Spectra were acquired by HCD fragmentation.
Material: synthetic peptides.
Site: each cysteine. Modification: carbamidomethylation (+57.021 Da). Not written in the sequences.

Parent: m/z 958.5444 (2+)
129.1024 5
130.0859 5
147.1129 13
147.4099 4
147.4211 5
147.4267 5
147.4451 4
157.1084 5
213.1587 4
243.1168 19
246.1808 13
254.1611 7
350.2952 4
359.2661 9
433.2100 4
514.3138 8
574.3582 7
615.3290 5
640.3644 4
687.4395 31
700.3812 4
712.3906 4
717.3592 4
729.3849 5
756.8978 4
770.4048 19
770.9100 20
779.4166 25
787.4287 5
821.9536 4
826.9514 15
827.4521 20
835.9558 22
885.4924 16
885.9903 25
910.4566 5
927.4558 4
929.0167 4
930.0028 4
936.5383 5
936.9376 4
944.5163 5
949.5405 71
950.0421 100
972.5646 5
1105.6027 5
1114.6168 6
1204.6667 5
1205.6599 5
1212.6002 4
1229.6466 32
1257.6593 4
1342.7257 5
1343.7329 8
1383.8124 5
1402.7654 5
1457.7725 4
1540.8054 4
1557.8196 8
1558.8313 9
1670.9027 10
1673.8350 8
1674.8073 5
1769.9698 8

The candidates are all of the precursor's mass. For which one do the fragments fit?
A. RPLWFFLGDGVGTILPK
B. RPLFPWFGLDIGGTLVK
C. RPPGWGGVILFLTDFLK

The answer is RPLFPWFGLDIGGTLVK, option B. Matching the b and y ions to the spectrum gives 5 for A, 21 for B and 4 for C.

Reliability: confident, 99%
Explained peaks: 129.1024 is y1-H2O; 130.0859 is y1-NH3; 147.1129 is y1; 213.1587 is int(LV); 246.1808 is y2; 254.1611 is b2; 359.2661 is y3; 433.2100 is int(FGLD); 514.3138 is b4; 574.3582 is y6; 615.3290 is b10²⁺; 687.4395 is y7; 700.3812 is b12²⁺; 770.4048 is b14-H2O²⁺; 770.9100 is b14-NH3²⁺; 779.4166 is b14²⁺; 826.9514 is b15-H2O²⁺; 827.4521 is b15-NH3²⁺; 835.9558 is b15²⁺; 885.4924 is b16²⁺; 885.9903 is b16²⁺ isotope; 944.5163 is b7; 949.5405 is prec-H2O²⁺; 950.0421 is prec-NH3²⁺; 972.5646 is y10; 1114.6168 is b9; 1229.6466 is b10; 1342.7257 is b11; 1343.7329 is b11 isotope; 1402.7654 is y13; 1540.8054 is b14-NH3; 1557.8196 is b14; 1558.8313 is b14 isotope; 1670.9027 is b15; 1769.9698 is b16